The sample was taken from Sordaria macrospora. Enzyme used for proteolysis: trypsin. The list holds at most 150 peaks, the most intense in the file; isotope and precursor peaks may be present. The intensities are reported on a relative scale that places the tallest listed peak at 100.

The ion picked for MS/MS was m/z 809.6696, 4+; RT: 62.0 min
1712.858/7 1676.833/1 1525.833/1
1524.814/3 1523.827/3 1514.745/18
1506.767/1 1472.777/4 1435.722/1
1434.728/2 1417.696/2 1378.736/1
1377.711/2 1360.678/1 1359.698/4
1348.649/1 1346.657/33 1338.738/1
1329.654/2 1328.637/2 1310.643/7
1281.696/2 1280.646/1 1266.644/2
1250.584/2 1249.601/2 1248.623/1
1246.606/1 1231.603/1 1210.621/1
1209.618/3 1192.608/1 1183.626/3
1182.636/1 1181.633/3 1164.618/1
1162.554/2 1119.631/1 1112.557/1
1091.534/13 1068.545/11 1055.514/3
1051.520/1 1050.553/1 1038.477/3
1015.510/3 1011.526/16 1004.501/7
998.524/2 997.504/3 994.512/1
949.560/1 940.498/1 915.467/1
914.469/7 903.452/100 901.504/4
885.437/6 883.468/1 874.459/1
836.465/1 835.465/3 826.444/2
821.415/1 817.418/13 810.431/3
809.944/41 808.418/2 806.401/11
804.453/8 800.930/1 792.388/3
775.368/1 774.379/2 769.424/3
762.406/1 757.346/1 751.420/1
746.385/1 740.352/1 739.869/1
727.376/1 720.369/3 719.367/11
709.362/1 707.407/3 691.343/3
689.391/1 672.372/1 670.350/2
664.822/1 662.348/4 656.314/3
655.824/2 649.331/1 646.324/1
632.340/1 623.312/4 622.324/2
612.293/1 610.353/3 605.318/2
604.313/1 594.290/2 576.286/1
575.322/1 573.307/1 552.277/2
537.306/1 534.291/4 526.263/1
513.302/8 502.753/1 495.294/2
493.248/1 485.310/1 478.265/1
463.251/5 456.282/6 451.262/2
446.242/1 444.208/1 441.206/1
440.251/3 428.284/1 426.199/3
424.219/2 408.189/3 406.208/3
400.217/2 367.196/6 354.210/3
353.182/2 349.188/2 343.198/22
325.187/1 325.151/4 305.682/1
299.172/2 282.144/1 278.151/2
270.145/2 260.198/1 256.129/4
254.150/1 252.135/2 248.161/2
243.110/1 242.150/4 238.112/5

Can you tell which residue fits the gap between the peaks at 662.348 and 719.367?
Observed 57.019, residue mass 57.021, matched to glycine (G).

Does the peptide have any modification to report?
No.

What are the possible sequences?
TIQIGPPPPPPSVGNAPTPAPSASTPSGGAASQTK
Assignment confidence: high

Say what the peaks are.
y10+ at 903.452 | y15+ at 1346.657 | b3+ at 343.198 | y17+ at 1514.745 | y12+ at 1091.534 | y9+ at 806.401 | y8+ at 719.367 | b8+ at 804.453 | b5+ at 513.302 | y19+ at 1712.858 | y11+ at 1004.501 | y10-H2O+ at 885.437 | int(APTP) at 367.196 | b4+ at 456.282 | y4+ at 463.251 | y7+ at 662.348 | int(APS) at 256.129 | b9+ at 901.504 | int(IQ) at 242.150 | y5+ at 534.291 | b6+ at 610.353 | b16+ at 1523.827 | y8+ isotope at 720.369 | b7+ at 707.407 | y14+ at 1249.601 | int(GPP) at 252.135 | int(PAPSA) at 424.219 | int(GPPP) at 349.188 | int(QIG) at 299.172 | y13+ at 1162.554 | y6+ at 605.318 | b5-H2O+ at 495.294 | y16+ at 1417.696 | y2+ at 248.161 | y15-H2O+ at 1328.637 | int(APT) at 270.145 | int(PPSVGN) at 552.277 | int(PAPS) at 353.182 | int(PPS) at 282.144 | int(PPPPSV) at 575.322 | int(PPPSV) at 478.265 | b14+ at 1338.738 | y15-H2O++ at 664.822 | int(PSAST) at 444.208 | b7-H2O+ at 689.391 | int(PSGGAA) at 441.206 | a4+ at 428.284 | y14-H2O+ at 1231.603 | y11++ at 502.753 | int(PPPPPS) at 573.307 | int(GNA) at 243.110 | a5+ at 485.310 | b3-H2O+ at 325.187 | int(PSVGNA) at 526.263

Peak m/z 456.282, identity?
m/z 456.282 is labelled b4+, which refers to the first 4 residues (TIQI), charge 1+.

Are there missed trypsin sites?
It has none.